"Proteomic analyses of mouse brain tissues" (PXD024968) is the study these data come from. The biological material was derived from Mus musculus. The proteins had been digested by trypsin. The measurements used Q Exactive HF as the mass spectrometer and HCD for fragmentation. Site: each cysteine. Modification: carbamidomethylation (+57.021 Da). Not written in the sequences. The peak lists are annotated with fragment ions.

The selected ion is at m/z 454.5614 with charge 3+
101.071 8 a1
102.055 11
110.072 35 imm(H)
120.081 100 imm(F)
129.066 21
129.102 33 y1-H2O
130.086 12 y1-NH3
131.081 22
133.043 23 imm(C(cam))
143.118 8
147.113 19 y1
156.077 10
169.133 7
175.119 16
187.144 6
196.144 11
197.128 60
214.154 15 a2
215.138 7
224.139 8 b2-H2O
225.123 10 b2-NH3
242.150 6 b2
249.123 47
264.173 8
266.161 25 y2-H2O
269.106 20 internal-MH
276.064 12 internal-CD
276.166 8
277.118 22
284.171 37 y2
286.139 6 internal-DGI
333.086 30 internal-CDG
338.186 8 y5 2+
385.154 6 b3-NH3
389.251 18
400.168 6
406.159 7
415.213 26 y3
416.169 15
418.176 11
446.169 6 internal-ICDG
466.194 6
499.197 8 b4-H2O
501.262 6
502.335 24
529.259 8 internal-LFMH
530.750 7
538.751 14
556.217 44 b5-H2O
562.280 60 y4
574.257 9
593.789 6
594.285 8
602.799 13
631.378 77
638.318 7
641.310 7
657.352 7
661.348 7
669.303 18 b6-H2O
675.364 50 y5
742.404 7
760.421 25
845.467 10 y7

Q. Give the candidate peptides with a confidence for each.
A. QICDGILFMHK
Certainty: high
Close rivals: none

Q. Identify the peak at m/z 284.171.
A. m/z 284.171: y2, the last 2 residues (HK), charge 1+.